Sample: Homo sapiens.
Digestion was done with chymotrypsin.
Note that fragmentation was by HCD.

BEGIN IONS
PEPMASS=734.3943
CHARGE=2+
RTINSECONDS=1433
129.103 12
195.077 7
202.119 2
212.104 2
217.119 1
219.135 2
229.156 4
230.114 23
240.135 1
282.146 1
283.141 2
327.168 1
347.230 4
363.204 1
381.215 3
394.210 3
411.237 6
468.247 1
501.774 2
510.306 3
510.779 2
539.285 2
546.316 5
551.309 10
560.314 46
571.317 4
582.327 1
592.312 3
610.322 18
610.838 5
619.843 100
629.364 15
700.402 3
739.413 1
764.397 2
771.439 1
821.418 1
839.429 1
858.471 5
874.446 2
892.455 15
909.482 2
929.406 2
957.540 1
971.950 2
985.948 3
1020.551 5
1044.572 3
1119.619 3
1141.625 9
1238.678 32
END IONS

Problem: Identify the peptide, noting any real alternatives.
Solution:
#1 TQPPSVSAAPGQKVT (0.99)

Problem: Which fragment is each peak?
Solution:
a2+ 202.119
b2-H2O+ 212.104
y2+ 219.135
b2+ 230.114
internal AAP 240.135
internal PPS 282.146
internal PGQ 283.141
b3+ 327.168
y3+ 347.230
internal PPSV 381.215
internal PGQK 411.237
internal PPSVS 468.247
internal PGQKV 510.306
internal PPSVSA 539.285
y12++ 571.317
a6+ 582.327
b6-H2O+ 592.312
b6+ 610.322
y13-H2O++ 610.838
y13++ 619.843
y6+ 629.364
y7+ 700.402
y8+ 771.439
b9-H2O+ 821.418
b9+ 839.429
y9+ 858.471
y10+ 957.540
y11+ 1044.572
y12+ 1141.625
y13+ 1238.678

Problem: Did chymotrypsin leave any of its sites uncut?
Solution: No missed sites.

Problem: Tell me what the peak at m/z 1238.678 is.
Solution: m/z 1238.678 is due to y13+, that is, the last 13 residues (PPSVSAAPGQKVT), charge 1+.